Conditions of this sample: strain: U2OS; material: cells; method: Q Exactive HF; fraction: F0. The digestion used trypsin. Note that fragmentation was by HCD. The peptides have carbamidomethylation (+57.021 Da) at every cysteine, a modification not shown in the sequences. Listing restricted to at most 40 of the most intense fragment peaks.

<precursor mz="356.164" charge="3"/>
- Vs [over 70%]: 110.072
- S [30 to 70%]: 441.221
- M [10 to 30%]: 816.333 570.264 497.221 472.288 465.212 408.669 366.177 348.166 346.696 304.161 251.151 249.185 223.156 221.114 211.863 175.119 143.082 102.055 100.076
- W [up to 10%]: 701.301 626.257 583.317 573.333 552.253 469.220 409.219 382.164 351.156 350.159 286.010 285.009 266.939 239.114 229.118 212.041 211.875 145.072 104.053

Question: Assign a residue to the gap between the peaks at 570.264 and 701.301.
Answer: Observed 131.037, residue mass 131.040, matched to methionine (M).

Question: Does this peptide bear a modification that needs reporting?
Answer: Modifications to report: none.

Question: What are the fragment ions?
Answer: y_1 at 175.119 | y_2 at 304.161 | y_3 at 441.221 | y_3(2+) at 221.114 | y_4 at 570.264 | y_5 at 701.301 | y_5(2+) at 351.156 | y_6 at 816.333 | y_6(2+) at 408.669 | y_7(2+) at 465.212 | b_2 at 251.151 | b_3 at 366.177 | b_4 at 497.221 | b_5 at 626.257 | b_6(2+) at 382.164 | y_4-H2O at 552.253 | b_3-H2O at 348.166 | a_2 at 223.156 | a_4 at 469.220 | precursor-H2O(3+) at 350.159 | internal LD at 229.118 | immonium E at 102.055 | immonium M at 104.053 | immonium H at 110.072

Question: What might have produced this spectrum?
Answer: HLDMEHER (almost certain, 99%)